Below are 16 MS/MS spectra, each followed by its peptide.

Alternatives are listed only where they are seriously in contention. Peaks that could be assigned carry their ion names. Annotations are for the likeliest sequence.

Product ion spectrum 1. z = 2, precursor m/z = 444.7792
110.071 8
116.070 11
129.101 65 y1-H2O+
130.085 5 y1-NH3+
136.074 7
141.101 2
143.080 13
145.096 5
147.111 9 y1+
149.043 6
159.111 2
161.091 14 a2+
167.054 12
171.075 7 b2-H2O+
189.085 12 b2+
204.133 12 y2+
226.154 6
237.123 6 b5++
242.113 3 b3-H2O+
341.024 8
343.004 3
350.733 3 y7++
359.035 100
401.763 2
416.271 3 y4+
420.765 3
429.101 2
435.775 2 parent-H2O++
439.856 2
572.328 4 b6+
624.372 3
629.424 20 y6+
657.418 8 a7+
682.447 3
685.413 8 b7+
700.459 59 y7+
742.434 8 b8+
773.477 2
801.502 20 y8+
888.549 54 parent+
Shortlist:
  STAGRVIGK (99%)
Chemical formula: C37H69N13O12
Error: +28.1 ppm
Protein's organism: Homo sapiens
Residues whose order the peaks leave open: G4-R5

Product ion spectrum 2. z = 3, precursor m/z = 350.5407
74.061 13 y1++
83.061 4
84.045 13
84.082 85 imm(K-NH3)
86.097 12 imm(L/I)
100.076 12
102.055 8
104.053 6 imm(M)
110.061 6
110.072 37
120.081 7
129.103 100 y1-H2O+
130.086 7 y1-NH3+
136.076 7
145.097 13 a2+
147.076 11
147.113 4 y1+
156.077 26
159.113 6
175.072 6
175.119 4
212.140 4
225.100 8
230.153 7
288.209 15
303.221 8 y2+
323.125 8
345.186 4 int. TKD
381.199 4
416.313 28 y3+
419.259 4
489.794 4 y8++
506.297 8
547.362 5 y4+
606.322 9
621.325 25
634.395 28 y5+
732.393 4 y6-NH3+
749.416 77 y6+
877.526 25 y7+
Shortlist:
  ATKDSMIRK (99%)
Chemical formula: C43H80N14O14S
Error: +28.9 ppm
Protein's organism: Homo sapiens
Residues whose order the peaks leave open: none

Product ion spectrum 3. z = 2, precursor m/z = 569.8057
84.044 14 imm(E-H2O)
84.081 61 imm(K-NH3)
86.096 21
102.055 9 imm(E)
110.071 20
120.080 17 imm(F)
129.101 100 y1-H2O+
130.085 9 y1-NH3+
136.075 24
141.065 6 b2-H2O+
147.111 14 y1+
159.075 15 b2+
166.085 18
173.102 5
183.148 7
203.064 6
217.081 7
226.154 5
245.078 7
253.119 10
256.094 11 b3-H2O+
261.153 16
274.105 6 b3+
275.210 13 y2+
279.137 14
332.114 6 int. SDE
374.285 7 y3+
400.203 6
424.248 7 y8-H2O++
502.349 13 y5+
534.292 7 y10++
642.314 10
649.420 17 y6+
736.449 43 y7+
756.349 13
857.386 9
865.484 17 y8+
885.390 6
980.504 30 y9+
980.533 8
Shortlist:
  ASDESFGAVKK (99%)
Chemical formula: C49H79N13O18
Error: +26.5 ppm
Protein's organism: Homo sapiens
Residues whose order the peaks leave open: G7-A8

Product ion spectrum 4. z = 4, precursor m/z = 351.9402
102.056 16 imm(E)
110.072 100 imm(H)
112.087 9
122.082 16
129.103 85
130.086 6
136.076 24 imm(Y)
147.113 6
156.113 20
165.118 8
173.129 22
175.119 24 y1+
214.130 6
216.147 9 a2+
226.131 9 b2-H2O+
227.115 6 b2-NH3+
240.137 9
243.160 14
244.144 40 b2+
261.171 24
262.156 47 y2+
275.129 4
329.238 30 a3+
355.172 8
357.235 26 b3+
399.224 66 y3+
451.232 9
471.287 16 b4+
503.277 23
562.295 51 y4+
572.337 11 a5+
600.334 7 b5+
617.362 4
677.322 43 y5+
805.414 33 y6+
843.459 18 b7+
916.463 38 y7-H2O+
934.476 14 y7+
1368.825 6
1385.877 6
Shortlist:
  RSINEKDYHSR (99%)
Chemical formula: C58H93N21O20
Error: +29.2 ppm
Protein's organism: Homo sapiens
Residues whose order the peaks leave open: R1-S2

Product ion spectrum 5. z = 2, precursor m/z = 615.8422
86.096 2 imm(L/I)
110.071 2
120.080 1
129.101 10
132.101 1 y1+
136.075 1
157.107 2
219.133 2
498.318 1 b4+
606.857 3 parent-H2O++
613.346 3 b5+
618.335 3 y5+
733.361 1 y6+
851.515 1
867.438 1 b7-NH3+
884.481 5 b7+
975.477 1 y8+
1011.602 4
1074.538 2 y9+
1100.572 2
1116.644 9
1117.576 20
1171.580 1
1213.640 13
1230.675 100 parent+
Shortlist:
  RVIEDRDSQL (90%)
Chemical formula: C50H87N17O19
Error: +27.1 ppm
Protein's organism: Homo sapiens
Residues whose order the peaks leave open: I3-E4, R6-D7, S8-Q9

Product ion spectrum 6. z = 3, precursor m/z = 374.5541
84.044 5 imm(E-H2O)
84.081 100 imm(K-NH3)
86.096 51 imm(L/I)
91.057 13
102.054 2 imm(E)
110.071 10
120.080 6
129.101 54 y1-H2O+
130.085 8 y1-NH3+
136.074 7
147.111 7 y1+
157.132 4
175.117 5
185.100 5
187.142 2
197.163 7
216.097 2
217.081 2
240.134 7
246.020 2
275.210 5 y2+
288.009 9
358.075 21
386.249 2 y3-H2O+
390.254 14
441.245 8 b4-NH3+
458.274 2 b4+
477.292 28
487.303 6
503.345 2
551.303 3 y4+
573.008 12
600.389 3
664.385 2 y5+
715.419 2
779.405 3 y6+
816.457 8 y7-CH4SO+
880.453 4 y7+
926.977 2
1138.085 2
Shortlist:
  KITDLM(ox)EKK (99%)
Chemical formula: C48H88N12O16S
Error: +21.6 ppm
Protein's organism: Homo sapiens
Residues whose order the peaks leave open: K1-I2, M6-E7

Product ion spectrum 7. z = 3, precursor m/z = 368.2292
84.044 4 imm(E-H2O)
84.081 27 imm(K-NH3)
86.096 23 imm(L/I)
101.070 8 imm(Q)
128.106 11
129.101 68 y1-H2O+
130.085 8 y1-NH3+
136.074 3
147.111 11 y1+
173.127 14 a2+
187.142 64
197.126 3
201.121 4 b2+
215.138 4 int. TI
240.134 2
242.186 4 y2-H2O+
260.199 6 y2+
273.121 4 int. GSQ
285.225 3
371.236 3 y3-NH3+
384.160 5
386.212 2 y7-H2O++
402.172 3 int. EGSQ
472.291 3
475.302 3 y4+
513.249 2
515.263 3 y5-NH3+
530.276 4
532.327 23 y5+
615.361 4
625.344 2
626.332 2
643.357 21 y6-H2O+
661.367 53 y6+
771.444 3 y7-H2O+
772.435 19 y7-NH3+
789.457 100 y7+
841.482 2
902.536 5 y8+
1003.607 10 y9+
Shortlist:
  VTIKEGSQLK (99%)
Chemical formula: C48H87N13O16
Error: +23.9 ppm
Protein's organism: Homo sapiens
Residues whose order the peaks leave open: S7-Q8

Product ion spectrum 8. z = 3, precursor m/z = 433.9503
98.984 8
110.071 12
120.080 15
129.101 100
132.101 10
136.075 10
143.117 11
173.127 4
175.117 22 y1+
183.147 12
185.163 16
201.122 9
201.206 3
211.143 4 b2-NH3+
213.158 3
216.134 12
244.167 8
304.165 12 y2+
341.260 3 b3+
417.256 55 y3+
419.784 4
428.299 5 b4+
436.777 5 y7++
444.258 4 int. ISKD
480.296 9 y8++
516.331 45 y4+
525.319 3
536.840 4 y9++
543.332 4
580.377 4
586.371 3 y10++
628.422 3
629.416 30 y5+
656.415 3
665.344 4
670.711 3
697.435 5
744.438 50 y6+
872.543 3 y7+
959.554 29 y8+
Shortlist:
  KVISKDLVIER (99%)
Chemical formula: C58H106N16O17
Error: +28.3 ppm
Protein's organism: Homo sapiens
Residues whose order the peaks leave open: none

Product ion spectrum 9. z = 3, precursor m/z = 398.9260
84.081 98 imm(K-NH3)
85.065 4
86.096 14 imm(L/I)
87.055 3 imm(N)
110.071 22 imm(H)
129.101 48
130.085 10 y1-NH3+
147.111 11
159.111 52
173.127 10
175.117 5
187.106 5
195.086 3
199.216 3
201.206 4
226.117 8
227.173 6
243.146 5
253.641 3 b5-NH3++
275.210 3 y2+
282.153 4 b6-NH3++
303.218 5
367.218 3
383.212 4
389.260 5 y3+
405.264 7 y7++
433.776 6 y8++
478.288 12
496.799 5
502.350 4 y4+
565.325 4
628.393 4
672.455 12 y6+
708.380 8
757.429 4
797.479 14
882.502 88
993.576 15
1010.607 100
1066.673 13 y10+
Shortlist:
  KSLGHGLINKK (99%)
Chemical formula: C53H95N17O14
Error: +26.5 ppm
Protein's organism: Homo sapiens
Residues whose order the peaks leave open: S2-L3, G6-L7

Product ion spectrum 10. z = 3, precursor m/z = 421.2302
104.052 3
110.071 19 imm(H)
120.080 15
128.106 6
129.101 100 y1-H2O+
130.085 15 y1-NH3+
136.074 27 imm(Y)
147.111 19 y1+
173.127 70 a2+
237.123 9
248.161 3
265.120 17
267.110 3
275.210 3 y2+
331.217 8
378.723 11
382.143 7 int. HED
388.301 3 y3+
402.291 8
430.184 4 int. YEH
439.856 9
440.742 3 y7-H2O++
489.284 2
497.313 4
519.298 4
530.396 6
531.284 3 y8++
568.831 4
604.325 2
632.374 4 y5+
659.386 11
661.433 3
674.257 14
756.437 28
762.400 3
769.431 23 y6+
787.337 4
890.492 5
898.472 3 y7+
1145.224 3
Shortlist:
  SIYEHEDIKK (99%)
Chemical formula: C56H88N14O19
Error: +26.7 ppm
Protein's organism: Homo sapiens
Residues whose order the peaks leave open: S1-I2, E6-D7

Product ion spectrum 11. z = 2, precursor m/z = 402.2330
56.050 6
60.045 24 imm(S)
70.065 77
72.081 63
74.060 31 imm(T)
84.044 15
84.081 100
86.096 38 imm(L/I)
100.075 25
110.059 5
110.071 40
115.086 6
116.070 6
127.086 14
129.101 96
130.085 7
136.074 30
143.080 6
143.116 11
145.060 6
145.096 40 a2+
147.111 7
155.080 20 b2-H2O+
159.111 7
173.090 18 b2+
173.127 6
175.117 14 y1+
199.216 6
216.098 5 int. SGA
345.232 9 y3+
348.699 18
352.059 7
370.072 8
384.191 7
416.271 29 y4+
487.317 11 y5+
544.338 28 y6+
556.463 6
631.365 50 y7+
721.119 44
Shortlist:
  ATSGAAGLR (99%)
Chemical formula: C32H58N12O12
Error: +27.0 ppm
Protein's organism: Homo sapiens
Residues whose order the peaks leave open: A1-T2, G7-L8

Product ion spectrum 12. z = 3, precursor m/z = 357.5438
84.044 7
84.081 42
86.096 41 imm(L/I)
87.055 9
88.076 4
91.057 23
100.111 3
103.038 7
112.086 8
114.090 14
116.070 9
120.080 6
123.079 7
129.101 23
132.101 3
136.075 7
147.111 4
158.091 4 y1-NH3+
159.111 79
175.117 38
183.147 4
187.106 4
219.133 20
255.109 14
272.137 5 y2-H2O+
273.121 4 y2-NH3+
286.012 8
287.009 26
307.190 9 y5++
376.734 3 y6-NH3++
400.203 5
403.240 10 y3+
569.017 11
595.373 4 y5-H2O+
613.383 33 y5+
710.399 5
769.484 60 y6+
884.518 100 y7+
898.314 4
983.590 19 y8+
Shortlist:
  SVDRPIIDR (99%)
Chemical formula: C45H79N15O15
Error: +20.1 ppm
Protein's organism: Homo sapiens
Residues whose order the peaks leave open: P5-I6, I7-R9

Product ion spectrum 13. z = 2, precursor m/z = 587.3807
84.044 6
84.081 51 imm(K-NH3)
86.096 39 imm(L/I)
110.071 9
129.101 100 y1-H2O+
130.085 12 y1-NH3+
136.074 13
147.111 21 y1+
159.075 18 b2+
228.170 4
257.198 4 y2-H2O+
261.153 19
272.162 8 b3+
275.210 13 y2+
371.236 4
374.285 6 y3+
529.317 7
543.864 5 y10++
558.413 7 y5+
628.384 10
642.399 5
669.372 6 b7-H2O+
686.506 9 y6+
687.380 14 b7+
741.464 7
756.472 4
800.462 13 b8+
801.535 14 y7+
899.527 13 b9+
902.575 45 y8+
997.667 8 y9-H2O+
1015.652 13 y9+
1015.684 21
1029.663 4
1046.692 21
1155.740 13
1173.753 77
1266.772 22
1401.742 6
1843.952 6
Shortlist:
  SALTDKAIVKK (99%)
Chemical formula: C52H96N14O16
Error: +28.9 ppm
Protein's organism: Homo sapiens
Residues whose order the peaks leave open: none

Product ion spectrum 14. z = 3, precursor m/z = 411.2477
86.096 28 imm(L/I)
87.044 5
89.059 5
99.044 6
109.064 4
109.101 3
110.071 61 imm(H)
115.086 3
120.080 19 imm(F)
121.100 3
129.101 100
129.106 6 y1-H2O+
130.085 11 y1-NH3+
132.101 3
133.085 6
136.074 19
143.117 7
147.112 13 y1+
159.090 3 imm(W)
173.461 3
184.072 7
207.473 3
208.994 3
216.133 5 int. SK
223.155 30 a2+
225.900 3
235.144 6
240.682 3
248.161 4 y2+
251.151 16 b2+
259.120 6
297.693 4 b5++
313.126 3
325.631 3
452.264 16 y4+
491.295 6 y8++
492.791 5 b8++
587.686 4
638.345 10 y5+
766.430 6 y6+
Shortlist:
  HISKKWGFTK (99%)
Chemical formula: C59H90N16O13
Error: +27.5 ppm
Residues whose order the peaks leave open: H1-I2, S3-K4, G7-F8

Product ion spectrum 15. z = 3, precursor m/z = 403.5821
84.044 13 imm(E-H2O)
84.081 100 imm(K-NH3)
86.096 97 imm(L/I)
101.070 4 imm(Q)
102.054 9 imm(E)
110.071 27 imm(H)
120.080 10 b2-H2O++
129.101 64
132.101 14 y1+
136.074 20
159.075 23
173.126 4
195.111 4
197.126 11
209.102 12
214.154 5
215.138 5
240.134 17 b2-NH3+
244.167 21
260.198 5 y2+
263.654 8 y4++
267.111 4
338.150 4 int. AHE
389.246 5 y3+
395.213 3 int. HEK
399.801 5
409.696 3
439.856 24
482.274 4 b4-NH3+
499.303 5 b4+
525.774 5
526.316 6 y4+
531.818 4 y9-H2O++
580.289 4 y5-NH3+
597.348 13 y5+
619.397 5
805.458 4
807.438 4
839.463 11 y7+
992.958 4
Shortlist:
  KQLEIAHEKL (99%)
Chemical formula: C54H93N15O16
Error: +26.4 ppm
Protein's organism: Homo sapiens
Residues whose order the peaks leave open: K1-L3

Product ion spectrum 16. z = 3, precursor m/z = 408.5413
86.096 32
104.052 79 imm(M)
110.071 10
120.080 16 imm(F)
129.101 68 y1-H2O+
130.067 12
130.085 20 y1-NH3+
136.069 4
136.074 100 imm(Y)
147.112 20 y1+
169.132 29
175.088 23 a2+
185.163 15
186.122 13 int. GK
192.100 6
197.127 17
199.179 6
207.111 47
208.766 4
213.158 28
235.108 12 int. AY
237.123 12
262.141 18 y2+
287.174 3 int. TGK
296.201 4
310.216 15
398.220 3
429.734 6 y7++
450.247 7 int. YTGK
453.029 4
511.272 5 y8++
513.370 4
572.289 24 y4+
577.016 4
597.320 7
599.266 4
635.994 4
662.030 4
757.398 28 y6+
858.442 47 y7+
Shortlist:
  MAYTGKYFDK (95%)
Chemical formula: C57H82N12O16S
Error: +26.8 ppm
Protein's organism: Homo sapiens
Residues whose order the peaks leave open: M1-A2, G5-K6, Y7-F8

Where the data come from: Organism: Homo sapiens. Conditions of this sample: material: leukemic blasts; clinical group: acute myeloid leukemia; extract: MHC class I peptides. Enzyme field: none; sample not digested. The measurements were made on Q Exactive HF.